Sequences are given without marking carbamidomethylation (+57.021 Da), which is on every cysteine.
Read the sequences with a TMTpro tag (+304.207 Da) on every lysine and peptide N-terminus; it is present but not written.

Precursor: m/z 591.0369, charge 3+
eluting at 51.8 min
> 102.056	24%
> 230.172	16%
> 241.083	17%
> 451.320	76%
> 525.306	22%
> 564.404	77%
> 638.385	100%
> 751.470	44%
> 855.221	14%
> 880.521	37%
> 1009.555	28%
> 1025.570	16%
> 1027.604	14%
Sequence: YGIIEEVVIK [99%]
Modifications: only the fixed ones | Molecular formula: C71[13C]14H141N13[15N]4O22 | Calculated mass: 1770.0788 Da | Precursor error: +5.7 ppm | Bonds covered: 6 of 9 | Species: Mus musculus | Precursor neutral mass: 1770.089 Da | Stretches of unproven order: Y1-G2
Ion assignments:
> 102.056	24% (imm. E)
> 230.172	16% (unknown)
> 241.083	17% (unknown)
> 451.320	76% (y1)
> 525.306	22% (b2)
> 564.404	77% (y2)
> 638.385	100% (b3)
> 751.470	44% (b4)
> 855.221	14% (unknown)
> 880.521	37% (unknown)
> 1009.555	28% (b6)
> 1025.570	16% (unknown)
> 1027.604	14% (unknown)

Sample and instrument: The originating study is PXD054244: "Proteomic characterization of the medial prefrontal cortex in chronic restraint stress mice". Organism: Mus musculus. Sample conditions: material: medial prefrontal cortex. enzyme=trypsin. What were the spectra measured on? Orbitrap Fusion Lumos.